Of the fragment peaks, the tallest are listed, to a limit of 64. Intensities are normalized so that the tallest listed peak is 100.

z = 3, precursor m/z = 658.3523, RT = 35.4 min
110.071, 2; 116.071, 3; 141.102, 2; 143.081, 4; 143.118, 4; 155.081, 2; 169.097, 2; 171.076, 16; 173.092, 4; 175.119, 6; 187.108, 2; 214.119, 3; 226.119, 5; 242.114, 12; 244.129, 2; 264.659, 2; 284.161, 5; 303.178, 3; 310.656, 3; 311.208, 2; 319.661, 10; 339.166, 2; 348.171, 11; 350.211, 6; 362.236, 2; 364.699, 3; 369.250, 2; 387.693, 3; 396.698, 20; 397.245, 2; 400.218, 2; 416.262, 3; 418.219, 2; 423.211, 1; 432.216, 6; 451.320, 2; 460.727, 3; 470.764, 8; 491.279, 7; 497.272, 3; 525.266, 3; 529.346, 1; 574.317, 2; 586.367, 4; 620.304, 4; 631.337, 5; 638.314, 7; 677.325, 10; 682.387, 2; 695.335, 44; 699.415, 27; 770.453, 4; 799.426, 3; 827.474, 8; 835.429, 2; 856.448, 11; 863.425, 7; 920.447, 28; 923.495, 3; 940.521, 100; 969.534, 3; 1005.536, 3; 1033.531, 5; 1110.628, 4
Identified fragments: y1 at 175.12 | y3 at 303.18 | y4 at 416.26 | y5 at 529.35 | y6 at 586.37 | y7 at 699.42 | y7^2 at 350.21 | y8 at 770.45 | y9 at 827.47 | y10 at 940.52 | y10^2 at 470.76 | y12 at 1110.63 | b1 at 362.24 | b2 at 491.28 | b3 at 638.31 | b4 at 695.34 | b6 at 863.43 | b7 at 920.45 | b8 at 1033.53 | y7-17 at 682.39 | y10-17 at 923.50 | b3-64 at 574.32 | b3-18 at 620.30 | b4-64 at 631.34 | b4-18 at 677.33 | b6-64 at 799.43 | b7-64 at 856.45 | b8-64 at 969.53 | a6 at 835.43 | a8 at 1005.54 | internal PA-28 at 141.10 | internal P[+15.9949]G-28 at 143.08 | internal GP at 155.08 | internal PA at 169.10 | internal P[+15.9949]G at 171.08 | internal GPA at 226.12 | internal P[+15.9949]GA at 242.11 | internal GIP[+15.9949] at 284.16 | internal P[+15.9949]GLI at 397.25 | internal P[+15.9949]GAP[+15.9949]GL at 525.27
Putative peptide: [+304.2071]-GEM[+15.9949]GPAGIP[+15.9949]GAP[+15.9949]GLIGAR, fairly confident, 90%
Mass error: -1.1 ppm; Intensity explained: 80%; Source protein: Collagen alpha-1(III) chain (Col3a1, P08121); Residues: 395-412; Precursor neutral mass: 1972.035 Da; Order not fixed by the main ion series: P5-A6, G16-A17

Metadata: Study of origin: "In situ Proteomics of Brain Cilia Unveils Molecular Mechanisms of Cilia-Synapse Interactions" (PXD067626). Organism of origin: Mus musculus. Recorded for this sample: extract: streptavidin-enriched biotinylated proteins; fraction: fraction 5. Protease used: trypsin. Ion dissociation was performed by HCD.